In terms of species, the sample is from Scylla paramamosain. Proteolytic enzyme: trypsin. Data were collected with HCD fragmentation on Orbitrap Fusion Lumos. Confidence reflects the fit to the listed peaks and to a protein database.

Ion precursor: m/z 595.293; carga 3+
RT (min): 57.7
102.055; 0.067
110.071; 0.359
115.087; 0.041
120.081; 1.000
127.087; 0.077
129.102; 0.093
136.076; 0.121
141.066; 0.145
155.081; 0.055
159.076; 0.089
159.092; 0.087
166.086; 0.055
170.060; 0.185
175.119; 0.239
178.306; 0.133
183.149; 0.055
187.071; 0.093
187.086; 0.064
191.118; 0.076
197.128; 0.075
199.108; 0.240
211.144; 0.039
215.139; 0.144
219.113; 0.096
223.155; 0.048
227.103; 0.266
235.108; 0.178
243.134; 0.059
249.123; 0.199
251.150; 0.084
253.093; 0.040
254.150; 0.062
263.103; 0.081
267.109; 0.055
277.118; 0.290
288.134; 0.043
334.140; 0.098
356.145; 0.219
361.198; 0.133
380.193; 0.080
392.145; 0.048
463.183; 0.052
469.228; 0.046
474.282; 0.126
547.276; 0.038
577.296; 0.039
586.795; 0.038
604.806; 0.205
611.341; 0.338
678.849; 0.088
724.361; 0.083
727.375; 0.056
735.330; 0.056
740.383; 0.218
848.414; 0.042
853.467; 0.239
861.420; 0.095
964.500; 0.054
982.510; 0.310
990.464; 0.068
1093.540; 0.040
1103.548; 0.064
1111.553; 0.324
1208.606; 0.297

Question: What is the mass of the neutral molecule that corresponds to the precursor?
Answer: 1782.857 Da, which is the difference m/z − 1.00728 multiplied by 3.

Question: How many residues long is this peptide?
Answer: Residue count: 14.

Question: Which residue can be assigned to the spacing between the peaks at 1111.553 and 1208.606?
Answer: A gap of 97.053 fits proline (P), residue mass 97.053.

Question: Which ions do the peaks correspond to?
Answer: 175.119: y1, 361.198: y2, 474.282: y3, 611.341: y4, 740.383: y5, 853.467: y6, 982.510: y7, 1111.553: y8, 1208.606: y9, 604.806: y9^2+, 187.071: b2, 334.140: b3, 463.183: b4, 964.500: y7-H2O, 1093.540: y8-H2O, 547.276: y8-H2O^2+, 159.076: a2, 183.149: int. IP-CO, 199.108: int. PE-CO, 211.144: int. IP, 215.139: int. EI-CO, 223.155: int. HL-CO, 227.103: int. PE, 235.108: int. DF-CO, 243.134: int. EI, 249.123: int. FE-CO, 251.150: int. HL, 263.103: int. DF, 267.109: int. EH, 277.118: int. FE, 356.145: int. PEE, 380.193: int. LEH, 392.145: int. DFE, 469.228: int. EIPE, 735.330: int. PEELEH, 102.055: imm(E), 110.071: imm(H), 120.081: imm(F), 159.092: imm(W)

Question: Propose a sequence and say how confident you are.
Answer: {"ADFEIPEELEHLWR": 0.99}